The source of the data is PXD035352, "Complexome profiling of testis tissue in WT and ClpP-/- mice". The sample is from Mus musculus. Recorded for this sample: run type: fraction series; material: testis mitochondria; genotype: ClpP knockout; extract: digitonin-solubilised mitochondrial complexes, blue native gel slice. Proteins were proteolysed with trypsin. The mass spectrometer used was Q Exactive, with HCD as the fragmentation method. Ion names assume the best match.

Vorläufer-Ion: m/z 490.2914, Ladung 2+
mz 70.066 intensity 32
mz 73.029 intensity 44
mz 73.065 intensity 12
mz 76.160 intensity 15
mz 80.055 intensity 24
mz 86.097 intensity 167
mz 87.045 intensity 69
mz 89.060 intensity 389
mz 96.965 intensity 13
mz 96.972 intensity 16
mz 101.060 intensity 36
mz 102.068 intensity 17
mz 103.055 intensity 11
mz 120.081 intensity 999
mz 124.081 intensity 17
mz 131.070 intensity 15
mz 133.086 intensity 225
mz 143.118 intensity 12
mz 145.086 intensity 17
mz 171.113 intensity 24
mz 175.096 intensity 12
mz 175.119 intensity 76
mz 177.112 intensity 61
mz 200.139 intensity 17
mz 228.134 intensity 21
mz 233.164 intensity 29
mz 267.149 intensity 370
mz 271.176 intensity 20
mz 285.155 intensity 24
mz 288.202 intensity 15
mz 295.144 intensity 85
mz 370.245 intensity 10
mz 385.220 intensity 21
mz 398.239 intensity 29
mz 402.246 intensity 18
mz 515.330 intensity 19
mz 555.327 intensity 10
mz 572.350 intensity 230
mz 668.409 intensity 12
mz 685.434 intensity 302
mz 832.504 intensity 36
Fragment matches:
175.119 y1 +R
288.202 y2 +I
402.246 y3 +N
515.330 y4 +L
572.350 y5 +G
685.434 y6 +L
832.504 y7 +F
295.144 b2 +FF
271.176 y2-17
385.220 y3-17
555.327 y5-17
668.409 y6-17
267.149 a2
143.118 int LG-28
171.113 int LG
200.139 int LN-28
228.134 int LN
285.155 int GLN
398.239 int LGLN
86.097 immonium L/I
120.081 immonium F
ID: FFLGLNIR (99%)
Chemical formula: C48H74N12O10; Theoretical neutral mass: 978.5651 Da; Mass error: +3.2 ppm; Share of listed intensity explained: 70%; Backbone bonds with an ion: 7 of 7; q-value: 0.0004; Protein: Long-chain-fatty-acid--CoA ligase ACSBG1 (Acsbg1, Q99PU5); Neutral mass: 978.568 Da; Order not fixed by the main ion series: none